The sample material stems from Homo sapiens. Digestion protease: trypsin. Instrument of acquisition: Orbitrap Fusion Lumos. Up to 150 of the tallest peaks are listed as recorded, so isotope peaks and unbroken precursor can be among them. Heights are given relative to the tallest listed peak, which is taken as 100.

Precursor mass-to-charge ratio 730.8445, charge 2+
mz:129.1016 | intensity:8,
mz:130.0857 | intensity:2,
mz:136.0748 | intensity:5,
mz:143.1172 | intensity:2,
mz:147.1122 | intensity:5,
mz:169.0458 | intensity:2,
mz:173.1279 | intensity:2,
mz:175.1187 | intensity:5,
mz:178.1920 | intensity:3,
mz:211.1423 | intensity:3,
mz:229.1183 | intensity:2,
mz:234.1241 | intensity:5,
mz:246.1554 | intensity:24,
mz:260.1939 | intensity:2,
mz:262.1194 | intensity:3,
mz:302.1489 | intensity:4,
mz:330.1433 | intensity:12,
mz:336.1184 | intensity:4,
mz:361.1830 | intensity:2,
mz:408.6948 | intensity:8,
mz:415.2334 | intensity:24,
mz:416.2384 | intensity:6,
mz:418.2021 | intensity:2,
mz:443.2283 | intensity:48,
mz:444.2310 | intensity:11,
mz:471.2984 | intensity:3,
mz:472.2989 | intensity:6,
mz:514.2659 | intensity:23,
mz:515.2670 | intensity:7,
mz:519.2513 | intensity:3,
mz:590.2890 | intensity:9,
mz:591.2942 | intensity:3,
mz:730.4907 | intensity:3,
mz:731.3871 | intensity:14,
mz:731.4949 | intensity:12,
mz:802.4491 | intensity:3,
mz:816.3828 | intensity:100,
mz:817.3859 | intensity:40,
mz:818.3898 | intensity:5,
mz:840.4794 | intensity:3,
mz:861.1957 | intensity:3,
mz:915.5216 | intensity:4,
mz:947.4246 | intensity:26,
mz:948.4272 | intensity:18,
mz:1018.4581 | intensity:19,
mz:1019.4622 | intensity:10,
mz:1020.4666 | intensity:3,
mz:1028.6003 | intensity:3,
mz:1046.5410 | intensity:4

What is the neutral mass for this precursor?
Subtract 1.00728 from the m/z and multiply the result by 2: 1459.674 Da.

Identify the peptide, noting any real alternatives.
1. (pyro)-QFALAMPEATGDAR (confidence 99%)

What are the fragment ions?
175.1187	y(1)
246.1554	y(2)
361.1830	y(3)
418.2021	y(4)
519.2513	y(5)
590.2890	y(6)
816.3828	y(8)
408.6948	y(8)++
947.4246	y(9)
1018.4581	y(10)
330.1433	b(3)
443.2283	b(4)
514.2659	b(5)
302.1489	a(3)
415.2334	a(4)
416.2384	a(4) iso1
444.2310	b(4) iso1
515.2670	b(5) iso1
591.2942	y(6) iso1
817.3859	y(8) iso1
818.3898	y(8) iso2
948.4272	y(9) iso1
1019.4622	y(10) iso1
1020.4666	y(10) iso2

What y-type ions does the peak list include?
y1, y2, y3, y4, y5, y6, y8, y9 and y10.

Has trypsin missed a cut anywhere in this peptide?
None were missed.

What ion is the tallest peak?
Peak at m/z 816.3828, assigned y(8): the last 8 residues (PEATGDAR), charge 1+.